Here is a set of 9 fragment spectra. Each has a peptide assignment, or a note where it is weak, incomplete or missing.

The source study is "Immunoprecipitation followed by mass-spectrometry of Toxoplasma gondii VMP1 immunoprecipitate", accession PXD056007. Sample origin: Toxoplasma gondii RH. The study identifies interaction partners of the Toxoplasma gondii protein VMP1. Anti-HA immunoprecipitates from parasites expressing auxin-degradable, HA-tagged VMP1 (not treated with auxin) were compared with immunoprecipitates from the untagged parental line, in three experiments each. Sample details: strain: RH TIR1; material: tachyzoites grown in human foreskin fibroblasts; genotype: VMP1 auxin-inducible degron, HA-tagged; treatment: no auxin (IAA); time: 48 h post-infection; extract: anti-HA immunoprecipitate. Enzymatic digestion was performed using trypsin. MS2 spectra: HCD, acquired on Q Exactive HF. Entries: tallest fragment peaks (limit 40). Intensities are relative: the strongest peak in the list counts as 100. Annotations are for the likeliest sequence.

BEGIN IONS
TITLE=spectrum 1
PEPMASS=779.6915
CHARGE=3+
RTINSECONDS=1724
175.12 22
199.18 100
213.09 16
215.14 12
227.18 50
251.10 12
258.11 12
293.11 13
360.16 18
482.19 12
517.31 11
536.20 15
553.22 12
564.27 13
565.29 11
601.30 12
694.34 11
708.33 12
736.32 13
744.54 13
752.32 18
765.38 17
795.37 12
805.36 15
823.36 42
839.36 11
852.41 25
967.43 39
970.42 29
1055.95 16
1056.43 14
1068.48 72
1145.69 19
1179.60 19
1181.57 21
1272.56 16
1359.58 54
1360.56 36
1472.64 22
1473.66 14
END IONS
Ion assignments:
| m/z | ion |
|---|---|
| 175.12 | y1 |
| 199.18 | a2 |
| 227.18 | b2 |
| 360.16 | y7-17(2+) |
| 564.27 | y5 |
| 736.32 | y7 |
| 805.36 | y15(2+) |
| 823.36 | y8 |
| 970.42 | y9 |
| 1055.95 | y20(2+) |
| 1272.56 | y12 |
| 1359.58 | y13 |
| 1472.64 | y14 |
Proposed sequence: LLEGEDAHLSSSQFSS[+27.9949]GSQSSR, 20%; else LLEGEDAHLSSSQFS[+27.9949]SGSQSSR, 15%
These differ only in where the modification sits.

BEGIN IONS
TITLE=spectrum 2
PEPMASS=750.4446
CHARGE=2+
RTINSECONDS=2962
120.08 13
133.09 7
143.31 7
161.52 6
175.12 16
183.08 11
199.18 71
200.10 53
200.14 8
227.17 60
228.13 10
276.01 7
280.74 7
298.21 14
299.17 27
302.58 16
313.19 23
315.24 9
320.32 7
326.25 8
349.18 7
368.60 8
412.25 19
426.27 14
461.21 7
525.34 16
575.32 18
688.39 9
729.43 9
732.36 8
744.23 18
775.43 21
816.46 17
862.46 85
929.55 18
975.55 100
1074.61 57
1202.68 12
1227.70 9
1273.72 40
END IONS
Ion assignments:
| m/z | ion |
|---|---|
| 175.12 | y1 |
| 199.18 | a2 |
| 200.10 | internal AQ |
| 200.14 | internal QV-28 |
| 227.17 | b2 |
| 228.13 | internal QV |
| 298.21 | b3 |
| 299.17 | internal AQV |
| 313.19 | internal IAQ |
| 412.25 | internal IAQV |
| 426.27 | b4 |
| 525.34 | b5 |
| 575.32 | y5 |
| 688.39 | y6 |
| 775.43 | y7 |
| 862.46 | y8 |
| 975.55 | y9 |
| 1074.61 | y10 |
| 1202.68 | y11 |
| 1273.72 | y12 |
Proposed sequence: LIAQVISSLT[+27.9949]ASLR, 45%; else LIAQVISSLTAS[+27.9949]LR, 45%
These differ only in where the modification sits.

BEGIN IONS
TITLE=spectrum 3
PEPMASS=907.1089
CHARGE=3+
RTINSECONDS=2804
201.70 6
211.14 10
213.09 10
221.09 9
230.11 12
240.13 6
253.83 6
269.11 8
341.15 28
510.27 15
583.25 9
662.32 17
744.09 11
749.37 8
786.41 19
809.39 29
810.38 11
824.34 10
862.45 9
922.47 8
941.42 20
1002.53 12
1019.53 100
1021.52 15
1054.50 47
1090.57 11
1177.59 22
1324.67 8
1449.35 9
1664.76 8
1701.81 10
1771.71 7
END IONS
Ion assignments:
| m/z | ion |
|---|---|
| 211.14 | internal LP |
| 213.09 | internal PD |
| 269.11 | b2 |
| 341.15 | internal PDQ |
| 510.27 | y10(2+) |
| 662.32 | y7 |
| 809.39 | y8 |
| 824.34 | b7-18 |
| 922.47 | y9 |
| 941.42 | b8 |
| 1019.53 | y10 |
| 1054.50 | b9 |
| 1090.57 | y11 |
| 1177.59 | y12 |
| 1324.67 | y13 |
Proposed sequence: HMPPEYSVLPDQFSAPLFTSGGNAR with an M+1 precursor, 90%
Calculated mass: 2717.2908 Da
Explained intensity: 67%
Cleavages seen: 10 of 24
Residues whose order the peaks leave open: H1-M2, P3-V8, P10-Q12, T19-R25

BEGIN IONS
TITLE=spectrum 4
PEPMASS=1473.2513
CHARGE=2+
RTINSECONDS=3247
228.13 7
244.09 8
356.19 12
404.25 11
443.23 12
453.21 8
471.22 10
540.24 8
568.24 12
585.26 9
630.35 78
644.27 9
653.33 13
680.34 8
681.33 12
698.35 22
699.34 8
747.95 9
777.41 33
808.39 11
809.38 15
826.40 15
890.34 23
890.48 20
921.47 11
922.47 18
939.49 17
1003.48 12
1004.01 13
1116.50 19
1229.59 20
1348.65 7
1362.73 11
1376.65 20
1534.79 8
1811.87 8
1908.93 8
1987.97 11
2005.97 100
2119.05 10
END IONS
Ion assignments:
| m/z | ion |
|---|---|
| 228.13 | internal NI |
| 244.09 | internal GGE |
| 356.19 | internal NIQ |
| 404.25 | y4 |
| 443.23 | a6 |
| 453.21 | b6-18 |
| 471.22 | b6 |
| 568.24 | b7-17 |
| 585.26 | b7 |
| 630.35 | y6 |
| 644.27 | internal PPNYGD |
| 680.34 | b8-18 |
| 681.33 | b8-17 |
| 698.35 | b8 |
| 777.41 | y7 |
| 808.39 | b9-18 |
| 809.38 | b9-17 |
| 826.40 | b9 |
| 890.48 | y8 |
| 921.47 | b10-18 |
| 922.47 | b10-17 |
| 939.49 | b10 |
| 1362.73 | y12 |
| 1534.79 | y14 |
| 1811.87 | y16 |
| 1908.93 | y17 |
| 1987.97 | y18-18 |
| 2005.97 | y18 |
| 2119.05 | y19 |
Proposed sequence: AGGEGVNIQLPPNYGDMDLILFPEGSLK with an M+1 precursor, 90%
Calculated mass: 2943.4688 Da
Explained intensity: 77%
Cleavages seen: 13 of 27
Residues whose order the peaks leave open: A1-V6, N13-Y14, G15-D16, M17-I20, P23-E24, G25-K28

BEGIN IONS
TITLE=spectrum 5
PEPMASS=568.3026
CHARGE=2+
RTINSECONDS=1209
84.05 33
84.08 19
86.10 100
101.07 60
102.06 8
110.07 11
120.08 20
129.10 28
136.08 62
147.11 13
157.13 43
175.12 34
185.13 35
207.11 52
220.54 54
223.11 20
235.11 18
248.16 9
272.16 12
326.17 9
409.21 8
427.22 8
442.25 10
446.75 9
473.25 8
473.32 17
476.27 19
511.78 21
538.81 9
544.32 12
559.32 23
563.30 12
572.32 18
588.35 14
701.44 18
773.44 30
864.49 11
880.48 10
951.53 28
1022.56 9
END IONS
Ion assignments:
| m/z | ion |
|---|---|
| 84.05 | imm(Q-17) |
| 84.08 | imm(K-17) |
| 86.10 | imm(L/I) |
| 101.07 | imm(Q) |
| 129.10 | y1-18 |
| 136.08 | imm(Y) |
| 147.11 | y1 |
| 207.11 | a2 |
| 235.11 | b2 |
| 248.16 | y2 |
| 326.17 | internal PID |
| 427.22 | internal PIDT |
| 442.25 | y8-18(2+) |
| 563.30 | y5 |
| 773.44 | y7 |
Proposed sequence: AYQPIDTVTK, 80%

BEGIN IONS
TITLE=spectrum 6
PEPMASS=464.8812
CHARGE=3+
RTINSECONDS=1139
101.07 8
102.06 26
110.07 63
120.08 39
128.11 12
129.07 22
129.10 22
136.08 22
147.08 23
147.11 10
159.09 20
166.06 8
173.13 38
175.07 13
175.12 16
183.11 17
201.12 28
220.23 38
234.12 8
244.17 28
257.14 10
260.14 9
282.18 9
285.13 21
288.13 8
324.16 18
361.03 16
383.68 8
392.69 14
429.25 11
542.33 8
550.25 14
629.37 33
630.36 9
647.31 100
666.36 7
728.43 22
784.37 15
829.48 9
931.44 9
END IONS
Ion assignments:
| m/z | ion |
|---|---|
| 110.07 | imm(H) |
| 120.08 | imm(F) |
| 147.08 | a2 |
| 159.09 | imm(W) |
| 175.07 | b2 |
| 175.12 | y1 |
| 257.14 | internal FH-28 |
| 260.14 | internal TW-28 |
| 285.13 | internal FH |
| 288.13 | internal TW |
| 324.16 | y6(2+) |
| 383.68 | y7-18(2+) |
| 392.69 | y7(2+) |
| 550.25 | y5 |
| 647.31 | y6 |
| 784.37 | y7 |
| 931.44 | y8 |
Proposed sequence: SSTWFHPSSNSR, 99%
Calculated mass: 1391.6218 Da
Explained intensity: 49%
Cleavages seen: 6 of 11
Residues whose order the peaks leave open: T3-W4, S8-S11

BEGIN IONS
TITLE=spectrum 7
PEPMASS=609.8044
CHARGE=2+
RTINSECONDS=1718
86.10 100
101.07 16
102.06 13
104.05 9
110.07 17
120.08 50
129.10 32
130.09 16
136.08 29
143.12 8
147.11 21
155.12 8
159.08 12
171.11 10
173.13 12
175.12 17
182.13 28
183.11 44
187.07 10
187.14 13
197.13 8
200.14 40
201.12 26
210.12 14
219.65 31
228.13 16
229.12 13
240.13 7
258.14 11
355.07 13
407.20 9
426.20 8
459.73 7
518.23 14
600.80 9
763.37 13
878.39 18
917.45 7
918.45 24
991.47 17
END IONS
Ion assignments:
| m/z | ion |
|---|---|
| 86.10 | imm(L/I) |
| 101.07 | a1 |
| 102.06 | imm(E) |
| 104.05 | imm(M) |
| 129.10 | y1-18 |
| 130.09 | y1-17 |
| 147.11 | y1 |
| 200.14 | a2 |
| 201.12 | internal LD-28 |
| 210.12 | b2-18 |
| 228.13 | b2 |
| 229.12 | internal LD |
| 258.14 | y2-18 |
| 407.20 | y3 |
| 518.23 | y4-18 |
| 600.80 | p-18(2+) |
| 763.37 | y6 |
| 878.39 | y7 |
| 991.47 | y8 |
Proposed sequence: QVLDNLT[+27.9949]MEK, 85%
Calculated mass: 1217.5962 Da
Explained intensity: 53%
Cleavages seen: 5 of 9
Residues whose order the peaks leave open: Q1-V2, N5-T7, M8-E9

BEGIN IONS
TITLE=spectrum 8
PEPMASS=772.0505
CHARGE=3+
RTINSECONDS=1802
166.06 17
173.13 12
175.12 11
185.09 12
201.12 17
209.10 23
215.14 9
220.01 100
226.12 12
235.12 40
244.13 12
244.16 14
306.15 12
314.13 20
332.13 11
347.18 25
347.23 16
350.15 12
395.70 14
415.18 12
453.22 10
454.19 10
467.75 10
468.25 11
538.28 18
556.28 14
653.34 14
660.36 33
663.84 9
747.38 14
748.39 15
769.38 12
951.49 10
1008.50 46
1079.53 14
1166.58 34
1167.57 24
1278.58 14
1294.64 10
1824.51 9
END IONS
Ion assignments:
| m/z | ion |
|---|---|
| 185.09 | a2 |
| 314.13 | internal PTD |
| 332.13 | b3-18 |
| 347.23 | y3 |
| 350.15 | b3 |
| 415.18 | internal PTDT |
| 453.22 | b8(2+) |
| 653.34 | internal PHAFVT |
| 660.36 | y6 |
| 747.38 | y7 |
| 748.39 | y7 M+1 |
| 951.49 | y9 |
| 1008.50 | y10 |
| 1079.53 | y11 |
| 1166.58 | y12 |
| 1294.64 | y13 |
Proposed sequence: DPHAFVTHLQSAGGFSPTDTVK with an M+2 precursor, 90%
Calculated mass: 2311.1233 Da
Explained intensity: 39%
Cleavages seen: 10 of 21
Residues whose order the peaks leave open: D1-H3, A4-H8, G14-F15, P17-D19, T20-K22

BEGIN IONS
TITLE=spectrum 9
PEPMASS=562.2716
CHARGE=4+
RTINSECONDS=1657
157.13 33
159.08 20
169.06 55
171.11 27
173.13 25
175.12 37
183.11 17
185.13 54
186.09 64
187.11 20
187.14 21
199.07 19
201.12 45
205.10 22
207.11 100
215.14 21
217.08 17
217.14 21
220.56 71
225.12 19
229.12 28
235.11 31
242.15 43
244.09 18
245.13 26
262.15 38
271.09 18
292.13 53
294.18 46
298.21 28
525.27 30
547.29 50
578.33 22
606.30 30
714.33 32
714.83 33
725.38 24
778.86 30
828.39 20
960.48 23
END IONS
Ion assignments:
| m/z | ion |
|---|---|
| 169.06 | b2-17 |
| 186.09 | b2 |
| 244.09 | internal EGG |
| 292.13 | internal SFG |
| 294.18 | y2 |
| 578.33 | y5 |
| 606.30 | y11(2+) |
| 714.33 | y13(2+) |
| 714.83 | y13(2+) M+1 |
| 778.86 | y14(2+) |
| 828.39 | y15(2+) |
| 960.48 | y8 |
Proposed sequence: GQSFGLVESEGGHNMHGNIFK with an M+1 precursor, 90%
Calculated mass: 2244.0382 Da
Explained intensity: 32%
Cleavages seen: 8 of 20
Residues whose order the peaks leave open: G1-Q2, S3-L6, S9-E10, G11-H13, N14-H16, G17-I19, F20-K21